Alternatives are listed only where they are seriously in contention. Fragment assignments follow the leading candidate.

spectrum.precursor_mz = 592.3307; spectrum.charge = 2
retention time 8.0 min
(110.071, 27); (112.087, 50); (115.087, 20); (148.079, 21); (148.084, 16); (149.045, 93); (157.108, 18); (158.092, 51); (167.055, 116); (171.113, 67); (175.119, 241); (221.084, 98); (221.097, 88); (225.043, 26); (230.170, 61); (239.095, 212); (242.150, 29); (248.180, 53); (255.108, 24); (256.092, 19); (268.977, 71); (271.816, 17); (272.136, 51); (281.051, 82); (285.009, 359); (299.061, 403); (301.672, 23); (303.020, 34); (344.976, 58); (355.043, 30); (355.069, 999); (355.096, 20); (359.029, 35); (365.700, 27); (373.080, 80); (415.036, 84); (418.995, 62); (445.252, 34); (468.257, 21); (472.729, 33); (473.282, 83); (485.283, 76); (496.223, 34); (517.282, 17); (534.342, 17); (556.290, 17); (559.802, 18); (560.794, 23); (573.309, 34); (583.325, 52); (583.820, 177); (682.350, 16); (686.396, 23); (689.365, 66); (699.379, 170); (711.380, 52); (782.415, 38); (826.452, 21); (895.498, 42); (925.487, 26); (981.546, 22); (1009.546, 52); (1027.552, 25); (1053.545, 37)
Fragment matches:
| m/z | ion |
|---|---|
| 175.119 | y1 |
| 473.282 | y4 |
| 699.379 | y6 |
| 171.113 | b2 |
| 242.150 | b3 |
| 485.283 | b5 |
| 711.380 | b7 |
| 782.415 | b8 |
| 895.498 | b9 |
| 1009.546 | b10 |
| 157.108 | y1-H2O |
| 158.092 | y1-NH3 |
| 272.136 | y2-NH3 |
| 682.350 | y6-NH3 |
| 925.487 | y8-NH3 |
| 1053.545 | y10-NH3 |
| 468.257 | b5-NH3 |
| 981.546 | a10 |
| 583.325 | precursor-H2O^2 |
| 583.820 | precursor-NH3^2 |
| 112.087 | imm(R-NH3) |
Candidates:
1. LGASRPEALNR, probability 99%
Modified residues: none; Chemical formula: C49H86N18O16; Theoretical neutral mass: 1182.6469 Da; Error: -0.1 ppm; Explained intensity: 27%; Bond coverage: 7 of 10; Organism: Oceanidesulfovibrio marinus; Observed mass: 1182.647 Da; Order not shown by the fragments: L1-G2, S4-R5, P6-E7

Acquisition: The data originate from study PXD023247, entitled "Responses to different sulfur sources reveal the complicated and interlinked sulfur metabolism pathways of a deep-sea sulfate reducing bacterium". Sample: Oceanidesulfovibrio marinus. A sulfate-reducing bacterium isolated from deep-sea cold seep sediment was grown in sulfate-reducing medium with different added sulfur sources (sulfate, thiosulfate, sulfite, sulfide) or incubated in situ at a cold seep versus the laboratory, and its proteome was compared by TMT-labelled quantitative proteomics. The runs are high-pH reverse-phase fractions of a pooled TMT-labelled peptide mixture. The sample: run type: fraction series; strain: CS1; material: cells. Protease: trypsin. The instrument in this experiment was Q Exactive Plus; ions were fragmented by HCD.